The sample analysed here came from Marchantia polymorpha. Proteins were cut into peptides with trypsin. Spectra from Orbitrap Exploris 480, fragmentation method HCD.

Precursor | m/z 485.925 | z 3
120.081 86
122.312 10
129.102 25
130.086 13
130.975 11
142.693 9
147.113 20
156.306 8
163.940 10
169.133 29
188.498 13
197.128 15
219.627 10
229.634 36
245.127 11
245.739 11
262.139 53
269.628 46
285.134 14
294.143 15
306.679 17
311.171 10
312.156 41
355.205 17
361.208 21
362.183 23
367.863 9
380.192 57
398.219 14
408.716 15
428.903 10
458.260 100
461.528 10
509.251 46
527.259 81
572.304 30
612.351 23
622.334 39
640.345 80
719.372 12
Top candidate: EIHFLPFNPVDK [likely, 70%]; ELHFLPFNPVDK [long shot, 30%]
Annotation (best match): imm(F) = 120.081, y1-H2O = 129.102, y1-NH3 = 130.086, y1 = 147.113, int PV-CO = 169.133, int PV = 197.128, y4^2 = 229.634, int PF = 245.127, y2 = 262.139, int HF = 285.134, int NPV = 311.171, int PVD = 312.156, y3 = 361.208, b3-H2O = 362.183, b3 = 380.192, int IHF = 398.219, y7^2 = 408.716, y4 = 458.260, b4-H2O = 509.251, b4 = 527.259, y5 = 572.304, a5 = 612.351, b5-H2O = 622.334, b5 = 640.345, y6 = 719.372